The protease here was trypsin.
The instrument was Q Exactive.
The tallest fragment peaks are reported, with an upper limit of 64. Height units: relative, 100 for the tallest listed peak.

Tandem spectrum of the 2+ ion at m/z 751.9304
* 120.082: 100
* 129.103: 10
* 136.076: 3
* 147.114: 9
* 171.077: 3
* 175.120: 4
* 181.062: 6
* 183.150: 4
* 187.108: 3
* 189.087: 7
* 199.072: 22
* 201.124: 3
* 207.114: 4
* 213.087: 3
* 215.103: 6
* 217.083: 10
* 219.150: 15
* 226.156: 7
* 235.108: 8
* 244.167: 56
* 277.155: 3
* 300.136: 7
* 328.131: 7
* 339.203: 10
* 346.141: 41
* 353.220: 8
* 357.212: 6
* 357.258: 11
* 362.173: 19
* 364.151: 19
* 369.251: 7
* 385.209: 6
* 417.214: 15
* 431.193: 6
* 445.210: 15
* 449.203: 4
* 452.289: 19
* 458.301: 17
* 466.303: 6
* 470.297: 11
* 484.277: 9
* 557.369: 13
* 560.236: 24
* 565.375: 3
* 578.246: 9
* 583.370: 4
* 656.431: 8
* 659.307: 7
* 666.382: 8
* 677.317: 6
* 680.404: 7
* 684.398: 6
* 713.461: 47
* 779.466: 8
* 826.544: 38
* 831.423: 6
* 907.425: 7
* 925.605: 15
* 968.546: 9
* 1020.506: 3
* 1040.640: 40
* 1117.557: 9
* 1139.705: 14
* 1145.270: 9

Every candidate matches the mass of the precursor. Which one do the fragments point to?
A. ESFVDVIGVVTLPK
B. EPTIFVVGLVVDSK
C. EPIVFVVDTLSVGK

ESFVDVIGVVTLPK, candidate A. Count of matched b and y ions: 14 for A, 1 for B and 1 for C.

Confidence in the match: firm
Ions assigned: 120.082 F immonium | 129.103 y1-H2O | 147.114 y1 | 187.108 int(VD-CO) | 189.087 a2 | 199.072 b2-H2O | 201.124 int(VT) | 207.114 int(SF-CO) | 215.103 int(VD) | 217.083 b2 | 226.156 y2-H2O | 235.108 int(SF) | 244.167 y2 | 346.141 b3-H2O | 357.212 int(GVVT) | 362.173 int(FVD) | 364.151 b3 | 369.251 int(VIGV) | 385.209 int(DVIG) | 445.210 b4-H2O | 449.203 int(SFVD) | 458.301 y4 | 557.369 y5 | 560.236 b5-H2O | 578.246 b5 | 656.431 y6 | 659.307 b6-H2O | 677.317 b6 | 713.461 y7 | 826.544 y8 | 925.605 y9 | 1040.640 y10 | 1139.705 y11